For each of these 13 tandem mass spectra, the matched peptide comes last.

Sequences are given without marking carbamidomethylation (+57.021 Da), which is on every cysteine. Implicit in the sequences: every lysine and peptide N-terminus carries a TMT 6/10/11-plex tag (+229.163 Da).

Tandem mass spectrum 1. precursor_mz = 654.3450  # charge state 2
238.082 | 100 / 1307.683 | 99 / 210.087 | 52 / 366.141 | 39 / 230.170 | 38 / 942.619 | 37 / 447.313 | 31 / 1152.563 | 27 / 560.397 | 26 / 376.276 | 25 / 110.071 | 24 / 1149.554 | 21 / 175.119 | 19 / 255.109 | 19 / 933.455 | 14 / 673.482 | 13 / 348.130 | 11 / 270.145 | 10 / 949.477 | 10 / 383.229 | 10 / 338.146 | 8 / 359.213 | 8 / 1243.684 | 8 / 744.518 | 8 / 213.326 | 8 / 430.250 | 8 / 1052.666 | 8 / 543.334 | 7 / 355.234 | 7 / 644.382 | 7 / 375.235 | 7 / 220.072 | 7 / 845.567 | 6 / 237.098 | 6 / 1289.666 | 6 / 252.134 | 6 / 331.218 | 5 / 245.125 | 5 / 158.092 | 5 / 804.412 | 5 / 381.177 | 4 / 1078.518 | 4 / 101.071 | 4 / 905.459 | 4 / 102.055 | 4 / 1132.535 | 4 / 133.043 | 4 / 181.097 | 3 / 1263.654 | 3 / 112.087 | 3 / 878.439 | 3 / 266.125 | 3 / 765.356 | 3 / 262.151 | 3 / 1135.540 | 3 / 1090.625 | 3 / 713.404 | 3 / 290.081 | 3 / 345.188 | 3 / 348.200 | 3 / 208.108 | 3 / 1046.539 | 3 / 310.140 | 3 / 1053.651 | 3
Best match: EALTCELSR
P(correct): 0.90
What each peak is:
175.119	y1
262.151	y2
375.235	y3
765.356	y6
878.439	y7
949.477	y8
359.213	b1
430.250	b2
543.334	b3
644.382	b4
804.412	b5
933.455	b6
1046.539	b7
158.092	y1-NH3
245.125	y2-NH3
331.218	a1
905.459	a6
1307.683	prec
102.055	immonium E
112.087	immonium R-NH3
133.043	immonium C(cam)
230.170	tag ion

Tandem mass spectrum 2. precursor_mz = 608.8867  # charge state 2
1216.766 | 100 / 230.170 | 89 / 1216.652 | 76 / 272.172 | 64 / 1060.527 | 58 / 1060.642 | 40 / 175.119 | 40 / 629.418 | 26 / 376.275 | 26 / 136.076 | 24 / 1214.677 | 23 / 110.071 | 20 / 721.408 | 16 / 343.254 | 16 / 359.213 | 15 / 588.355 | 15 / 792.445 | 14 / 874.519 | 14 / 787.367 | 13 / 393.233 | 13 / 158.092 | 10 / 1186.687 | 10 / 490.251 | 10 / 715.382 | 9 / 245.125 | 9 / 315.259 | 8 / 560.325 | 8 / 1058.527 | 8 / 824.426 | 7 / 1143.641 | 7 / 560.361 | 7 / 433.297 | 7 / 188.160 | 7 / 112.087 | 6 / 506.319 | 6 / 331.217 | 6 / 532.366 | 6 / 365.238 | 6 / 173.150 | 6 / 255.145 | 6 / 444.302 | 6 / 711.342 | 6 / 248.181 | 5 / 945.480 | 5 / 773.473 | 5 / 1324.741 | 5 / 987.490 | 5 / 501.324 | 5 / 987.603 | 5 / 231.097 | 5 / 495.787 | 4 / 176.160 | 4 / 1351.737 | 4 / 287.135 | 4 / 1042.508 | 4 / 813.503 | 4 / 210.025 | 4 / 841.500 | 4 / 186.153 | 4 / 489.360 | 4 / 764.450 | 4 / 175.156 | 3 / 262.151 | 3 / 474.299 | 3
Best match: LTGSPGVK
P(correct): 0.90
What each peak is:
376.275	y1
532.366	y3
629.418	y4
773.473	y6
874.519	y7
343.254	b1
444.302	b2
501.324	b3
588.355	b4
841.500	b7
315.259	a1
560.361	a4
813.503	a7
1216.766	prec
230.170	tag ion

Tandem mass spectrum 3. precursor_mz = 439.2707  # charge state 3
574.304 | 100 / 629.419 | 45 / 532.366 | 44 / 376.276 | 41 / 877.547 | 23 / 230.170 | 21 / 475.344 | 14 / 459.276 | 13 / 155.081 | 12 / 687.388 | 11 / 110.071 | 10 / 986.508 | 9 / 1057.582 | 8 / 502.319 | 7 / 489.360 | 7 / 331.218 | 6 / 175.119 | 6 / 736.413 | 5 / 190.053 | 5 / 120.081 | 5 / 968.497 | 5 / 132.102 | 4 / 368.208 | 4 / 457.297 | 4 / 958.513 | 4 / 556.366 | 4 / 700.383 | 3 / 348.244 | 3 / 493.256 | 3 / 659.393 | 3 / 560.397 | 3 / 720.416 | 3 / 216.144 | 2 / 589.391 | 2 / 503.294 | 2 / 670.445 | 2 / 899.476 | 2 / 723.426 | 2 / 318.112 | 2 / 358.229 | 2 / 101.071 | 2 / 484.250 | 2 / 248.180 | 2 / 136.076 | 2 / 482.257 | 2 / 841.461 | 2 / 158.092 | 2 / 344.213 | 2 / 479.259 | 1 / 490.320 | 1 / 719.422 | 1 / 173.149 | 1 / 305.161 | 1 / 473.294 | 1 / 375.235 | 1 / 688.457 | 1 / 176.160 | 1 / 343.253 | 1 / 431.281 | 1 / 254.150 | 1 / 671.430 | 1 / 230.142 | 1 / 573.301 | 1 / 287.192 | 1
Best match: TQDLPGVK
P(correct): 0.99
What each peak is:
376.276	y1
475.344	y2
532.366	y3
629.419	y4
331.218	b1
459.276	b2
574.304	b3
687.388	b4
841.461	b6
431.281	a2
659.393	a4
155.081	internal PG
254.150	internal PGV
101.071	immonium Q
230.170	tag ion

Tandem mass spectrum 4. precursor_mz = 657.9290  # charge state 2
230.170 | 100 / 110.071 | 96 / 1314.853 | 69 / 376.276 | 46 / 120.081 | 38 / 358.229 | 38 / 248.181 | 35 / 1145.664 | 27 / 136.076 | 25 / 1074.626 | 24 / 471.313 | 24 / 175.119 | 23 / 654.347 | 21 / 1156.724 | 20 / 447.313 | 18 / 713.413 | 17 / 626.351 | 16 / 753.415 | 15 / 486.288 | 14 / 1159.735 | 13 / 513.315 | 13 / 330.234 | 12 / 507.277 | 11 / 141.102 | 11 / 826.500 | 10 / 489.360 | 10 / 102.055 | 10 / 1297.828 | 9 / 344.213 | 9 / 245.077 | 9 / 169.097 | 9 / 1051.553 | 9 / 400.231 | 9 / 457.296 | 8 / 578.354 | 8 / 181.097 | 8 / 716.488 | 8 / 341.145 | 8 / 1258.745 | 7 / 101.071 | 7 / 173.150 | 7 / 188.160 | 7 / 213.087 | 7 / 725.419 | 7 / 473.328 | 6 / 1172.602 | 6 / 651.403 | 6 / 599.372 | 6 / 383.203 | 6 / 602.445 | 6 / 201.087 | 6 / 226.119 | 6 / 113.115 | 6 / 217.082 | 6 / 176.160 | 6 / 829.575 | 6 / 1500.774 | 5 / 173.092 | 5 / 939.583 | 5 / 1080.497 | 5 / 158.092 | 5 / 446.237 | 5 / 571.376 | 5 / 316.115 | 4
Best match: QQLNLLK
P(correct): 0.99
What each peak is:
376.276	y1
489.360	y2
602.445	y3
716.488	y4
829.575	y5
358.229	b1
486.288	b2
599.372	b3
713.413	b4
826.500	b5
939.583	b6
330.234	a1
571.376	a3
1314.853	prec
101.071	immonium Q
230.170	tag ion

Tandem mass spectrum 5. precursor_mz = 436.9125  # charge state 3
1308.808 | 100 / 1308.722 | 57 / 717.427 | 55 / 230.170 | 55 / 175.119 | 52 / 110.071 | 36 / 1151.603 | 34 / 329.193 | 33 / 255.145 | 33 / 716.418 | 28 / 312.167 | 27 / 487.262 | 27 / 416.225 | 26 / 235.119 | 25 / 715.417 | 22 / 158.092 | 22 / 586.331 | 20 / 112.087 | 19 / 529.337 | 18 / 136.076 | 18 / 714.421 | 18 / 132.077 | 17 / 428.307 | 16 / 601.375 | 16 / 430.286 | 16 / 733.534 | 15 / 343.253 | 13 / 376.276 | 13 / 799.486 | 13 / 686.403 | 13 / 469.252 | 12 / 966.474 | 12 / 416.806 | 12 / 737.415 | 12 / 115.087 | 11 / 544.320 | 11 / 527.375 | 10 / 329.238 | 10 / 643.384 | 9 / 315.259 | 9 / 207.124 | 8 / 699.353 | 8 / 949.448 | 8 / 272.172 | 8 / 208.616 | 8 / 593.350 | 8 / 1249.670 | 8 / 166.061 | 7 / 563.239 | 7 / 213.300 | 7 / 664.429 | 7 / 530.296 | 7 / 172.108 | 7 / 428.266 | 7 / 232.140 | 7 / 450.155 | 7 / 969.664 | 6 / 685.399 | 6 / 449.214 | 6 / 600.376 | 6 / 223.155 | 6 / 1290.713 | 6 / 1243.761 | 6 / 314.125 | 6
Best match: LSYSGRPGSR
P(correct): 0.99
What each peak is:
175.119	y1
416.225	y4
208.616	y4++
966.474	y9
343.253	b1
430.286	b2
593.350	b3
158.092	y1-NH3
699.353	y7-NH3
949.448	y9-NH3
315.259	a1
1308.722	prec
112.087	immonium R-NH3
136.076	immonium Y
230.170	tag ion

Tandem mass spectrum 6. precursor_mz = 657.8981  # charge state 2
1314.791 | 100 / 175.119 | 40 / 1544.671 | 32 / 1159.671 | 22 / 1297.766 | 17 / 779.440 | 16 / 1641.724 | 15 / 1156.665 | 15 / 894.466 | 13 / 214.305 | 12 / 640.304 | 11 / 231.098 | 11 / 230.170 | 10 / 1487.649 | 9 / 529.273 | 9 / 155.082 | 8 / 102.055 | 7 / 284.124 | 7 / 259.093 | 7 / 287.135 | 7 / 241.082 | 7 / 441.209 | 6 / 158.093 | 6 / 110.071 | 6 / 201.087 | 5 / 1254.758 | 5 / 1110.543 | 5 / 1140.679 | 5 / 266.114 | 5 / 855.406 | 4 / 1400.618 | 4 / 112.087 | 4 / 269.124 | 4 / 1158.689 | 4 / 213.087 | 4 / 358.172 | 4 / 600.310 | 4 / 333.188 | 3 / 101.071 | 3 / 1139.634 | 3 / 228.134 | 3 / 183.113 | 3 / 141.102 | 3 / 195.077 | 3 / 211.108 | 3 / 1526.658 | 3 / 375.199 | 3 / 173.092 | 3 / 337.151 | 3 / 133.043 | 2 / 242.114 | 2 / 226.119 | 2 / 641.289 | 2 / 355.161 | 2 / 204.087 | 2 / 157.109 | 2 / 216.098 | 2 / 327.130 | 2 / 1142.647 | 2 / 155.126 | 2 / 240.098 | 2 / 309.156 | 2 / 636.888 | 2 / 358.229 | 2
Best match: QKPQAER
P(correct): 0.90
What each peak is:
175.119	y1
375.199	y3
600.310	y5
358.229	b1
1140.679	b6
157.109	y1-H2O
158.093	y1-NH3
287.135	y2-NH3
358.172	y3-NH3
1314.791	prec
101.071	immonium Q
102.055	immonium E
112.087	immonium R-NH3
230.170	tag ion

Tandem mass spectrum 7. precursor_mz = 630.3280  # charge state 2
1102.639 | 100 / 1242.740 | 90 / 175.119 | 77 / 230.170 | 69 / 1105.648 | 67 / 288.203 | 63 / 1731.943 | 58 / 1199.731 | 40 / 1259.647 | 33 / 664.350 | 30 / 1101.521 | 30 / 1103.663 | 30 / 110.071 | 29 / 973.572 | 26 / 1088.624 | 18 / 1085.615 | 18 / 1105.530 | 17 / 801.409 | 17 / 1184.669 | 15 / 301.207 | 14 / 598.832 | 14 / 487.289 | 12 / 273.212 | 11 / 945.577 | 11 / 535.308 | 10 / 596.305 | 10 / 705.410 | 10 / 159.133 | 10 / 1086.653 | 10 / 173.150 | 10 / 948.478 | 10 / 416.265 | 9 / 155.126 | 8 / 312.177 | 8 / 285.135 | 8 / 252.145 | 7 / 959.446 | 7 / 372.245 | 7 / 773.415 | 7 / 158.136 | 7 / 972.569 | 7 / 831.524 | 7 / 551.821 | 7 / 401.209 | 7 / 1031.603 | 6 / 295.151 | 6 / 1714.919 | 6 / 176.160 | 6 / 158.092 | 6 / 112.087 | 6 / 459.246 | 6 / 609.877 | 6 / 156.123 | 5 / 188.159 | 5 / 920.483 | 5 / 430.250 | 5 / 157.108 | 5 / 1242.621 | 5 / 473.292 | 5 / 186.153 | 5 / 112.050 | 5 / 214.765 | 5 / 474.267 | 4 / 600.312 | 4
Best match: AAYEHFHR
P(correct): 0.99
What each peak is:
175.119	y1
312.177	y2
459.246	y3
596.305	y4
959.446	y7
301.207	b1
372.245	b2
535.308	b3
664.350	b4
801.409	b5
401.209	b5++
948.478	b6
157.108	y1-H2O
158.092	y1-NH3
295.151	y2-NH3
273.212	a1
773.415	a5
920.483	a6
1259.647	prec
110.071	immonium H
112.087	immonium R-NH3
230.170	tag ion

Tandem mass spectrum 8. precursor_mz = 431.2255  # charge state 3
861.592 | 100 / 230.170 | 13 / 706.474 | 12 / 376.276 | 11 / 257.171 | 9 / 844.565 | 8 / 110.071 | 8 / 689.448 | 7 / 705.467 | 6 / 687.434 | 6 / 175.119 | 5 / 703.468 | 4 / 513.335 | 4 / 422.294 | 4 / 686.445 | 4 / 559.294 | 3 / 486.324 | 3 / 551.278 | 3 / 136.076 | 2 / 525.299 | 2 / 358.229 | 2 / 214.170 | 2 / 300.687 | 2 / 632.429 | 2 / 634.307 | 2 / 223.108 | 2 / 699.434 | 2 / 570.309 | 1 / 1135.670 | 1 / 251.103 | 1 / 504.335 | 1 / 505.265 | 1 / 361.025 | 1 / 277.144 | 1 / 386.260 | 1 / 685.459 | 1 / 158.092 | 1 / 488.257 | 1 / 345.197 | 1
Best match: QM[Oxidation]EVAQANR
P(correct): 0.90
What each peak is:
175.119	y1
488.257	y4
559.294	y5
358.229	b1
505.265	b2
634.307	b3
158.092	y1-NH3
570.309	b3-CH4SO
230.170	tag ion

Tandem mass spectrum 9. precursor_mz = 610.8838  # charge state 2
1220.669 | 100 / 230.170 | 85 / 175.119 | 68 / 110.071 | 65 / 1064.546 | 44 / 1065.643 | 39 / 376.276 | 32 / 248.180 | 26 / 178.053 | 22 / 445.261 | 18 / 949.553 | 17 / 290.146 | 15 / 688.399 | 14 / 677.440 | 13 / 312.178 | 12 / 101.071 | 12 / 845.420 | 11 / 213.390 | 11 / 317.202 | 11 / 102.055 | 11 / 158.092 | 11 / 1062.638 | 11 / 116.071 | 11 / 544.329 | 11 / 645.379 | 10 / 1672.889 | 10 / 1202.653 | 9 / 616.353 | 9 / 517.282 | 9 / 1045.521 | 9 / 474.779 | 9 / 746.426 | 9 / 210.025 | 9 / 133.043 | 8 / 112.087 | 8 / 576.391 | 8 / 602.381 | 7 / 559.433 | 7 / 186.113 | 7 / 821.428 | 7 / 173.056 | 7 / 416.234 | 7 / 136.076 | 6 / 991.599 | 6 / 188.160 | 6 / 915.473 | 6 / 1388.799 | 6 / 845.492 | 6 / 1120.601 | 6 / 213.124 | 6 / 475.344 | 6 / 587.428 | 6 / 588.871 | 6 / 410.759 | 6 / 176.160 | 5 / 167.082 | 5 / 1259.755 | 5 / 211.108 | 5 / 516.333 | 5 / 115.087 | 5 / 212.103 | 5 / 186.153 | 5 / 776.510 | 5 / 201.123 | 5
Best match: SQVTTVK
P(correct): 0.90
What each peak is:
376.276	y1
475.344	y2
576.391	y3
677.440	y4
776.510	y5
317.202	b1
445.261	b2
544.329	b3
645.379	b4
746.426	b5
845.492	b6
516.333	a3
101.071	immonium Q
230.170	tag ion

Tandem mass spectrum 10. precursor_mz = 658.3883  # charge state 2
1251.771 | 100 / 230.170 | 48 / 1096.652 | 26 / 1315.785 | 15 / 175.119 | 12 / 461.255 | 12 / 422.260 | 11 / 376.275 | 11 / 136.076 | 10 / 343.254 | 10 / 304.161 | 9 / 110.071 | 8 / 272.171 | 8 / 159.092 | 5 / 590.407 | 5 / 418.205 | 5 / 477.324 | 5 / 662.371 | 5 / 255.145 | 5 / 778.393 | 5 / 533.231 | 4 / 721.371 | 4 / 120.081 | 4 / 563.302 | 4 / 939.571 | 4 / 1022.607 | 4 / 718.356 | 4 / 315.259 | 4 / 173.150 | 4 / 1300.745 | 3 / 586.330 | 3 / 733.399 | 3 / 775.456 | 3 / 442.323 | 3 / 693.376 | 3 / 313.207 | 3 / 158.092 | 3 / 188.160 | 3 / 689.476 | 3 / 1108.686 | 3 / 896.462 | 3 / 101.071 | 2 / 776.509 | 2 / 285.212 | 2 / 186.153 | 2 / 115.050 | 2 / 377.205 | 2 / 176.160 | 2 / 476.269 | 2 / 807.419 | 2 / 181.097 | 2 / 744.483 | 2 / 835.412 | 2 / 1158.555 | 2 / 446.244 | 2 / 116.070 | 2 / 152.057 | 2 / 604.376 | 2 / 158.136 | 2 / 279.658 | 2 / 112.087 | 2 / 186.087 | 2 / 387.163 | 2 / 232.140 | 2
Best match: M[Oxidation]YSVLTK
P(correct): 0.90
What each peak is:
376.275	y1
477.324	y2
590.407	y3
689.476	y4
776.509	y5
939.571	y6
377.205	b1
476.269	b2-CH4SO
563.302	b3-CH4SO
662.371	b4-CH4SO
775.456	b5-CH4SO
136.076	immonium Y
230.170	tag ion

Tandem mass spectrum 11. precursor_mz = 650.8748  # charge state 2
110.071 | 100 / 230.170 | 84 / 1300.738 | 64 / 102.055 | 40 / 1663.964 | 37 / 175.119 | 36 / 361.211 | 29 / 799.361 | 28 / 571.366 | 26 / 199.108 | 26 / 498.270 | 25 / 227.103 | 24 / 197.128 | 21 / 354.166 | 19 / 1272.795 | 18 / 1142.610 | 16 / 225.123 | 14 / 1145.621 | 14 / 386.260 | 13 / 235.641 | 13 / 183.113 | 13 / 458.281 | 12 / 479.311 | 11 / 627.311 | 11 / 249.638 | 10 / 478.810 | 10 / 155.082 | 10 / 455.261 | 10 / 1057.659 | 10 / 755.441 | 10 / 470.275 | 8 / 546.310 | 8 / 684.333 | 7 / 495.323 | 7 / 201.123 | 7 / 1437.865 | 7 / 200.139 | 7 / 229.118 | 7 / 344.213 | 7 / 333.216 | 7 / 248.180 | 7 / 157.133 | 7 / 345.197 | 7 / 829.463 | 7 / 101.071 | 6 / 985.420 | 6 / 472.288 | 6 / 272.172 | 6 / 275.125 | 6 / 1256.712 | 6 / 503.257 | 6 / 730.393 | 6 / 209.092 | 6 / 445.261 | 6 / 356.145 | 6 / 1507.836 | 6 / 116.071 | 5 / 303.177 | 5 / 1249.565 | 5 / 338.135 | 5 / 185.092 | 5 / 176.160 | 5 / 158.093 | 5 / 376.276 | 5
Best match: NTTPSVPSLR
P(correct): 0.90
What each peak is:
175.119	y1
472.288	y4
755.441	y7
344.213	b1
445.261	b2
546.310	b3
730.393	b5
829.463	b6
158.093	y1-NH3
455.261	y4-NH3
1300.738	prec
230.170	tag ion

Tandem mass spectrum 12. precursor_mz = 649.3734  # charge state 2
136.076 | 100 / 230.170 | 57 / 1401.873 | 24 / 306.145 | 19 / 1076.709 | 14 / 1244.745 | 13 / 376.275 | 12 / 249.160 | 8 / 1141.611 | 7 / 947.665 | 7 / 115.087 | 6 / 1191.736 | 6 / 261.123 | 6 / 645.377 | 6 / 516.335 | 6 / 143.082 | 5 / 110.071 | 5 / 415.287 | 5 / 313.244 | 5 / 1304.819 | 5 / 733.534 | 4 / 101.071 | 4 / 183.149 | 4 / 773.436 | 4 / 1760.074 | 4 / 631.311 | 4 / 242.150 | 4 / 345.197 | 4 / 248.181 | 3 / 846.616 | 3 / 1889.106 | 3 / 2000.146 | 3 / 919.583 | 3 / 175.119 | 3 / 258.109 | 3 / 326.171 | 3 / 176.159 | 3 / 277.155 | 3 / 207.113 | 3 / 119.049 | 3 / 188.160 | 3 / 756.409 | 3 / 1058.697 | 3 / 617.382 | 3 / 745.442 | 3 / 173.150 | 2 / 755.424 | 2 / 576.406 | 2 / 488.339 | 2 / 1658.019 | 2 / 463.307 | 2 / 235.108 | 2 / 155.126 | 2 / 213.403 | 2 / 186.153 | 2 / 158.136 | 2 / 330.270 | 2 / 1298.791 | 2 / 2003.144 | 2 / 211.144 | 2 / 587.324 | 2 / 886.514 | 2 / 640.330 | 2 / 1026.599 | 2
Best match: DLETFSK
P(correct): 0.90
What each peak is:
376.275	y1
463.307	y2
345.197	b1
587.324	b3
230.170	tag ion

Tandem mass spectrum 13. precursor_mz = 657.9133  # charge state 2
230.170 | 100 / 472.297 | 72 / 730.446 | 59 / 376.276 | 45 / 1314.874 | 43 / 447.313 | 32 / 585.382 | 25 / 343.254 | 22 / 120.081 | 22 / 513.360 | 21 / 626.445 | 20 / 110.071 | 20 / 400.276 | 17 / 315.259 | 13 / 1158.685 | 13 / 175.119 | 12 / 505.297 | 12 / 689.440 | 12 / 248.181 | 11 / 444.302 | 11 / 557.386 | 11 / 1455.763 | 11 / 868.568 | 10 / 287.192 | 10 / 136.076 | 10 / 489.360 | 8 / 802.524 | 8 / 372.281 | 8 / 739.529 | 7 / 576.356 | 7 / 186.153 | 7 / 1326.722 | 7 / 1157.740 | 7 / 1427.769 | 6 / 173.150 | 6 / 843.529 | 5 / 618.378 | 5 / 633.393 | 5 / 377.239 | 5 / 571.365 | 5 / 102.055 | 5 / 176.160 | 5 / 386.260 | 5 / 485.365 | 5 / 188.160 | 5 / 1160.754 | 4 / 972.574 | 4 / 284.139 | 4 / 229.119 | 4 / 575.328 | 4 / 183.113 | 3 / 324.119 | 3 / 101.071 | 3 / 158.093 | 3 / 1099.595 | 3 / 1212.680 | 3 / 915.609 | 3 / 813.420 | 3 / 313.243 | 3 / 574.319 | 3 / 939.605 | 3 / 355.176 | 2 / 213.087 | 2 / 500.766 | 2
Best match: LEIPWAK
P(correct): 0.99
What each peak is:
376.276	y1
447.313	y2
633.393	y3
730.446	y4
843.529	y5
972.574	y6
343.254	b1
472.297	b2
585.382	b3
315.259	a1
444.302	a2
557.386	a3
355.176	internal PWA
102.055	immonium E
230.170	tag ion

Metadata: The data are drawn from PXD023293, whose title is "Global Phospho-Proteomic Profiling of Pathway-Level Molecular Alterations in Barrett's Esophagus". The sample material stems from Homo sapiens. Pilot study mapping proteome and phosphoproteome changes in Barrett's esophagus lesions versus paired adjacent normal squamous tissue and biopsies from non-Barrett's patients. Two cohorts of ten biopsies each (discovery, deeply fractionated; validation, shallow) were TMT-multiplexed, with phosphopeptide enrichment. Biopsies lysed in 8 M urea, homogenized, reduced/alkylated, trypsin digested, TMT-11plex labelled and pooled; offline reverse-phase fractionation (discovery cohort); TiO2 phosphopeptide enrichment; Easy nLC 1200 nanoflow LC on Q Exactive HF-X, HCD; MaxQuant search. The proteins had been digested by trypsin. Mass spectrometer used: Q Exactive HF-X. These are deconvoluted peaks, so an ion of higher charge, the precursor included, can appear at its 1+ m/z.